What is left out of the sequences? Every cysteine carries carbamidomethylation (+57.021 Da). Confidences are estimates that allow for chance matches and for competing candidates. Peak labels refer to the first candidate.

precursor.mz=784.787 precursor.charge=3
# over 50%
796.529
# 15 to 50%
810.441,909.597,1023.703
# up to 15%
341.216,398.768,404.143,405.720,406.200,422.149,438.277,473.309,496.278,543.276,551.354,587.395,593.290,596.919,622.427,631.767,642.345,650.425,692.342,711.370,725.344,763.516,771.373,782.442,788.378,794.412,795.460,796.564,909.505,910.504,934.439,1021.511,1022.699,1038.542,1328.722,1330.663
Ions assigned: {"y4": 473.309, "y7 +PII": 796.529, "y7++": 398.768, "y8 +L": 909.597, "y9 +L": 1022.699, "b5": 543.276, "b7 +PA": 711.370, "b8 +V": 810.441, "b9 +V": 909.505, "b10 +E": 1038.542, "b12 +YE": 1330.663, "b10-NH3": 1021.511, "a8": 782.442, "int(IIN)": 341.216, "int(YEL)": 406.200, "int(PAVVE)": 496.278, "int(PIINL)": 551.354, "int(PIINLV)": 650.425}
Proposed peptide: SLIDNPAVVEYELLPIINLVK
Confidence: high, 90%
Molecular formula: C110H182N24O32 | Bond coverage: 9 of 20 | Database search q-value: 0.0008 | Observed mass: 2351.339 Da

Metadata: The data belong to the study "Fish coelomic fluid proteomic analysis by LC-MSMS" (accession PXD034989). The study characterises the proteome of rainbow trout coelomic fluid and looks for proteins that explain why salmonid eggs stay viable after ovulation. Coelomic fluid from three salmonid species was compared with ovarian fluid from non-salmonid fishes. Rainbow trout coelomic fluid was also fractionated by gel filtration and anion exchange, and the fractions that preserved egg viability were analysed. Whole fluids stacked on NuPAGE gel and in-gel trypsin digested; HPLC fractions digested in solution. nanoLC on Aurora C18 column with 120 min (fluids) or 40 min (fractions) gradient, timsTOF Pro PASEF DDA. The peptides come from proteins digested with trypsin. Instrument = timsTOF Pro.